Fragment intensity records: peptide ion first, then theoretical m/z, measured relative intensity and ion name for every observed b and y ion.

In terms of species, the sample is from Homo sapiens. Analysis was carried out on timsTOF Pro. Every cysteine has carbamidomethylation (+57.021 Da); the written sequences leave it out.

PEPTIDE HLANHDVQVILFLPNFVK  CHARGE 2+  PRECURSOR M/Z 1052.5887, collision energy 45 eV
(251.1503, 58) "b(2)"
(322.1874, 47) "b(3)"
(436.2303, 47) "b(4)"
(507.2926, 39) "y(4)"
(573.2892, 17) "b(5)"
(604.3453, 78) "y(5)"
(688.3162, 66) "b(6)"
(717.4294, 100) "y(6)"
(864.4978, 39) "y(7)"
(1127.5956, 19) "b(10)"
(1387.7480, 59) "b(12)"

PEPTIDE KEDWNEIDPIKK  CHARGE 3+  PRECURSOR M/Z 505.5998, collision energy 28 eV
(275.2078, 97) "y(2)"
(337.1506, 100) "b(5) 2+"
(373.1718, 63) "b(3)"
(485.3446, 35) "y(4)"
(559.2511, 40) "b(4)"
(600.3715, 88) "y(5)"
(629.3273, 100) "y(10) 2+"
(673.2940, 37) "b(5)"
(693.8486, 54) "y(11) 2+"
(713.4556, 62) "y(6)"
(802.3366, 68) "b(6)"
(842.4982, 80) "y(7)"
(956.5411, 34) "y(8)"

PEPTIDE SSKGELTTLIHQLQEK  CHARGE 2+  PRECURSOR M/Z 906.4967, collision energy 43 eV
(404.2140, 61) "y(3)"
(517.2980, 78) "y(4)"
(602.3144, 100) "b(6)"
(645.3566, 56) "y(5)"
(782.4155, 48) "y(6)"
(1008.5837, 69) "y(8)"
(1030.5779, 80) "b(10)"